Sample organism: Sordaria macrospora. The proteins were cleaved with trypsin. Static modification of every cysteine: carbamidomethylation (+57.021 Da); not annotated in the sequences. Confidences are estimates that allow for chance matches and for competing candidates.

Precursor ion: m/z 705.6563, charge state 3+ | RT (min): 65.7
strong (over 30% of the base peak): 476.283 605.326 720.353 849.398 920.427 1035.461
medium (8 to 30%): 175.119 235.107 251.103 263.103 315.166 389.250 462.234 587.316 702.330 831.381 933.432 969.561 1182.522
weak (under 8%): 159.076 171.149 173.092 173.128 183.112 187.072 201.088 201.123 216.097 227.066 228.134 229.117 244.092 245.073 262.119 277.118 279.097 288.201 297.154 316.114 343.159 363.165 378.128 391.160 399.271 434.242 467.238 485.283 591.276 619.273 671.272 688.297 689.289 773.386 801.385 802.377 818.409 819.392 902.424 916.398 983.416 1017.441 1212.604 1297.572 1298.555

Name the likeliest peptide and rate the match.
{"VTNFENLDFDAEDESTLR": 0.99}

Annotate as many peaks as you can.
mz,ion
720.35,y6
849.40,y7
920.43,y8
605.33,y5
1035.46,y9
476.28,y4
263.10,int(DF)
1182.52,y10
175.12,y1
831.38,y7-H2O
235.11,int(DF-CO)
933.43,b8
389.25,y3
315.17,b3
587.32,y5-H2O
462.23,b4
391.16,int(NFE)
688.30,b6-NH3
1017.44,y9-H2O
434.24,a4
288.20,y2
378.13,int(DFD)
591.28,b5
228.13,int(NL)
818.41,b7
201.12,b2
201.09,int(AE)
801.39,b7-NH3
916.40,b8-NH3
262.12,int(NF)
173.13,a2
297.15,b3-H2O
159.08,int(DA-CO)
343.16,int(NLD)
229.12,int(LD)
183.11,b2-H2O
187.07,int(DA)
363.17,int(TNF)
173.09,int(AE-CO)
216.10,int(TN)
316.11,int(DAE)
902.42,y8-H2O
277.12,int(FE)
244.09,int(EN)

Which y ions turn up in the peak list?
y1, y2, y3, y4, y5, y6, y7, y8, y9 and y10.

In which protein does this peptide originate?
Chromatin-remodeling ATPase INO80 (SMACR_05100, A0A8S8ZRN4), residues 1075 to 1092.

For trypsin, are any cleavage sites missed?
None.

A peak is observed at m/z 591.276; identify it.
Ion: b5. m/z: 591.276. Corresponds to the first 5 residues (VTNFE), charge 1+.